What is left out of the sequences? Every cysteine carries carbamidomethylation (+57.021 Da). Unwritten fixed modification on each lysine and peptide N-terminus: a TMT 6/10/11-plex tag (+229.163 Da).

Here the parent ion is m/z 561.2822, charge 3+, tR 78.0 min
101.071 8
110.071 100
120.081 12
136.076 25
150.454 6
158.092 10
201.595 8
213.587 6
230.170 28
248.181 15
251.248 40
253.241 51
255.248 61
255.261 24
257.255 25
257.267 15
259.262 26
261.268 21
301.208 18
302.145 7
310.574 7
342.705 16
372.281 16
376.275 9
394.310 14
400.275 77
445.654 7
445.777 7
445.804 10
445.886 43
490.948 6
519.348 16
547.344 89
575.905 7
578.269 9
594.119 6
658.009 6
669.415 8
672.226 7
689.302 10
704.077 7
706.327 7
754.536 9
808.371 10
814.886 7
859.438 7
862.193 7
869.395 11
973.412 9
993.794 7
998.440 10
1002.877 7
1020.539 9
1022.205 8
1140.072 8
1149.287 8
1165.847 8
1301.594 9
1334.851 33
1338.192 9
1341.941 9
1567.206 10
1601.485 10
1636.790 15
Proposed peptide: AVFHEYQQMSGR
Match confidence: 99%
Mods: only the fixed ones | Chemical formula: C71[13C]4H113N20[15N]O21S | Monoisotopic mass: 1680.8245 Da | Error: +0.2 ppm | Protein: Annexin (A0A3Q2DJ31) | Observed mass: 1680.825 Da
Interpreted peaks: 101.07 is Imm-Q, 110.07 is Imm-H, 120.08 is Imm-F, 136.08 is Imm-Y, 158.09 is y1-NH3, 230.17 is tag ion, 301.21 is b1, 302.15 is y3-NH3, 342.71 is b4(2+), 372.28 is a2, 400.28 is b2, 519.35 is a3, 547.34 is b3, 578.27 is y5, 689.30 is y6-NH3, 706.33 is y6, 869.40 is y7, 998.44 is y8

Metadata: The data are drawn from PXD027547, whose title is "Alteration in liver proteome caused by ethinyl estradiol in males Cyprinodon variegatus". Species of origin: Cyprinodon variegatus. Recorded for this sample: run type: fraction series; material: liver; sex: male; TMT mix: 5 ethinyl estradiol 100 ng/L pools and 5 solvent control (DMSO) pools; time: 7 days exposure. Digestion protease: trypsin. Instrument: LTQ Orbitrap Elite.